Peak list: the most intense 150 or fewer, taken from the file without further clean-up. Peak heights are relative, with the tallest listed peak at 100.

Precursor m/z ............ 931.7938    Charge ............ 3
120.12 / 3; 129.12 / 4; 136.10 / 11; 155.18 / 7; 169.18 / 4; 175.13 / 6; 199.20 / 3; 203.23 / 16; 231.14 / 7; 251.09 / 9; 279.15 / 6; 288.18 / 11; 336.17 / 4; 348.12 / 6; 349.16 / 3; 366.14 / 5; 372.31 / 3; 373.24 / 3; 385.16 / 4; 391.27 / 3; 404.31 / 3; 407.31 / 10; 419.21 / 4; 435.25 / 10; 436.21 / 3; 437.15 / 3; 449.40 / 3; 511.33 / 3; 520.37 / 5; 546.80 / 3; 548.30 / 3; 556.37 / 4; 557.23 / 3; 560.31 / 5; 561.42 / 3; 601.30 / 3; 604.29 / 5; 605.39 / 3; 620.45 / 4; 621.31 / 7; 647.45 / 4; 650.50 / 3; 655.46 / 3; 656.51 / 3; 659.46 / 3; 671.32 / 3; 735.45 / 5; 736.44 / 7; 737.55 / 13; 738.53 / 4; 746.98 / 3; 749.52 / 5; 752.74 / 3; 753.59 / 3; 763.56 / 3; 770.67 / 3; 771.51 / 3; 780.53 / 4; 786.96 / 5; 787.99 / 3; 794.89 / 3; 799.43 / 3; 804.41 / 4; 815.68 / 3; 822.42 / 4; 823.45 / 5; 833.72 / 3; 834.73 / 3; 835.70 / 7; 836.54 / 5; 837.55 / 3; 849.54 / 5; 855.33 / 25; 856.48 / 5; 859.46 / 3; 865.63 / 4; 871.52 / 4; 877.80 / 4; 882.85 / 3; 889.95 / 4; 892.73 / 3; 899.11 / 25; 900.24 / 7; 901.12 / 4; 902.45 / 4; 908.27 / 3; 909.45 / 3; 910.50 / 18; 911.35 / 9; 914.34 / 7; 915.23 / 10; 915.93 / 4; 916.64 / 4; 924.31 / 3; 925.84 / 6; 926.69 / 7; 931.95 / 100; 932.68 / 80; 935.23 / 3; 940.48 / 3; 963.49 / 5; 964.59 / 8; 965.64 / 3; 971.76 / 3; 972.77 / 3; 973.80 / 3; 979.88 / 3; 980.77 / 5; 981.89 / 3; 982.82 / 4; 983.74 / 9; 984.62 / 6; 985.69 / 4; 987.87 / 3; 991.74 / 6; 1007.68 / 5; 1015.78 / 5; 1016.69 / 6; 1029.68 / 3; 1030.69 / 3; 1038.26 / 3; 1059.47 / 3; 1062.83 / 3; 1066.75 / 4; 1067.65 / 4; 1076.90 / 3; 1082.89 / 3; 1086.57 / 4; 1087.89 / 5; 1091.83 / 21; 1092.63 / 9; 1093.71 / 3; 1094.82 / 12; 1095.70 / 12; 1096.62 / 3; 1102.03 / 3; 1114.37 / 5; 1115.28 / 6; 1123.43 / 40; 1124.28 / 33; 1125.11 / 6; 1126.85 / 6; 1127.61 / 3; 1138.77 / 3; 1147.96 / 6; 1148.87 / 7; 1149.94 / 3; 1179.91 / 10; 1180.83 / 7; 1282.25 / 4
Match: VMGFIGGTSDRPAPISDKEVDAIM(ox)N(deam)R, low
Neutral mass: 2792.360 Da
Fragment ions: imm. F at 120.12, y1 at 175.13, a2 at 203.23, b2 at 231.14, b3 at 288.18, a4 at 407.31, y3-H2O at 419.21, b4 at 435.25, b4 isotope at 436.21, b5 at 548.30, y5 at 621.31, a8 at 735.45, y6 at 736.44, b8 at 763.56, y24^3+ at 855.33, y25^3+ at 899.11, y16^2+ at 915.23, y8 at 964.59, y17^2+ at 972.77, b20^2+ at 1029.68, y19^2+ at 1066.75, y9 at 1092.63, y9 isotope at 1093.71, y21^2+ at 1123.43, y24^2+ at 1282.25

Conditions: Proteins were subjected to digestion with trypsin. Instrument: Orbitrap Fusion, HCD. The fragment scans are low resolution (about ±0.5 m/z).